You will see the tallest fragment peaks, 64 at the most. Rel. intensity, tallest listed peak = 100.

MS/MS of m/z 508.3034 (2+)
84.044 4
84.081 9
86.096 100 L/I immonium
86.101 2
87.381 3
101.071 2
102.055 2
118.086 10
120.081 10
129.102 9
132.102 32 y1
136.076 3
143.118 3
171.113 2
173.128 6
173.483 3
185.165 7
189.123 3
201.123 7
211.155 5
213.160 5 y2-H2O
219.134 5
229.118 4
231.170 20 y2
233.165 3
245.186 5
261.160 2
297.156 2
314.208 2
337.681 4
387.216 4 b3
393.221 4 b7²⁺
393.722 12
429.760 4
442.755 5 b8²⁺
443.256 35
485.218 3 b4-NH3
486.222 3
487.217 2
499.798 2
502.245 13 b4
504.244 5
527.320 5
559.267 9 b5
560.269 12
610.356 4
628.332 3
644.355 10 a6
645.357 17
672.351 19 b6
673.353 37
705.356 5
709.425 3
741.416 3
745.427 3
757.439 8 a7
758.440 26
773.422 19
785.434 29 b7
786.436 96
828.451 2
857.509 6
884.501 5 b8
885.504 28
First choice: RVMDGLLVI
Conf.: 99%
Mods: none
Formula: C45H82N12O12S
Theoretical neutral mass: 1014.5896 Da
Precursor error: +2.6 ppm
Matched intensity: 37%
Bonds covered: 6 of 8
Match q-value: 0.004
Precursor neutral mass: 1014.592 Da

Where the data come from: Sampled organism(s): Homo sapiens. Recorded for this sample: run type: fraction series; strain: SK-N-MC expressing HLA-A*02:01; material: cells; health: Ewing sarcoma; treatment: interferon gamma; dose: 100 IU/mL; time: 24 h; extract: HLA class I peptides (bb7.2 immunoprecipitation); fraction: 3. Take into account that no protease digestion was applied to these peptides. Measured on Orbitrap Fusion (HCD).